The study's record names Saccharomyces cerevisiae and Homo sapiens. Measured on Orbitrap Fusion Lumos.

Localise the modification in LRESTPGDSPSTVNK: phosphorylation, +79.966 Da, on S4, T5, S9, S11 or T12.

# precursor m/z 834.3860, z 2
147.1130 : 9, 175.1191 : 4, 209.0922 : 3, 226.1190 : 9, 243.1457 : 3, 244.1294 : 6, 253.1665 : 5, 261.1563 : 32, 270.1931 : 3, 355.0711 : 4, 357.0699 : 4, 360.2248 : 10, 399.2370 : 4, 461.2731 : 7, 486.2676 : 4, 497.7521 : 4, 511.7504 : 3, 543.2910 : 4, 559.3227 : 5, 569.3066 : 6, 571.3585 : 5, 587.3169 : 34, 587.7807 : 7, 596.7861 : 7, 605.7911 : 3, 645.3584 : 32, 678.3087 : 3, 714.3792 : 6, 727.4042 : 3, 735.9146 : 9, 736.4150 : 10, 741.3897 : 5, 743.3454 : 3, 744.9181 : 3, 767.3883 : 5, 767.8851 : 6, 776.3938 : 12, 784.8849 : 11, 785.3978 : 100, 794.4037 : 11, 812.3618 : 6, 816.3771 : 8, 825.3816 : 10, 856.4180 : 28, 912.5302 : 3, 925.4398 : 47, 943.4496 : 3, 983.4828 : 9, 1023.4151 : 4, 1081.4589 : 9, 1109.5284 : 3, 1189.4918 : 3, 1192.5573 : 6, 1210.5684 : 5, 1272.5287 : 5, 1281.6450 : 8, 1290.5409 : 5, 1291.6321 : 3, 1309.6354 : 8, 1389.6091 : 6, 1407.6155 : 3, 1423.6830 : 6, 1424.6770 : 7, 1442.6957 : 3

Checked against y_6 at 645.3584 and b_9 at 1023.4151: S9 fits, no fit for S11. y_4 at 461.2731, y_6 at 645.3584 and b_9 at 1023.4151 can be explained by S9 but not by T12. Judged by b_5 at 587.3169, b_8 at 856.4180 and y_10 at 1081.4589, the fit is to S9 and not to T5. site: S9 | peptide: LRESTPGDS[Phospho]PSTVNK.

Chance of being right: 99%
Peak labels: y_1 at 147.1130; y_2-H2O at 243.1457; y_2-NH3 at 244.1294; b_2-NH3 at 253.1665; y_2 at 261.1563; b_2 at 270.1931; y_3 at 360.2248; b_3 at 399.2370; y_4 at 461.2731; b_4 at 486.2676; b_10-H3PO4^2 at 511.7504; a_5 at 559.3227; b_5-H2O at 569.3066; b_5 at 587.3169; b_12-H3PO4^2 at 605.7911; y_6 at 645.3584; y_7-H3PO4 at 714.3792; b_7 at 741.3897; p-H3PO4^2 at 785.3978; y_7 at 812.3618; p-H2O^2 at 825.3816; b_8 at 856.4180; b_9-H3PO4 at 925.4398; y_10-H3PO4 at 983.4828; b_9 at 1023.4151; y_10 at 1081.4589; b_11-H3PO4 at 1109.5284; b_11-H2O at 1189.4918; b_12-H3PO4 at 1210.5684; b_12-H2O at 1290.5409; b_13-H3PO4 at 1309.6354; b_13-H2O at 1389.6091; b_13 at 1407.6155; b_14-H3PO4 at 1423.6830; b_14-H3PO4 iso1 at 1424.6770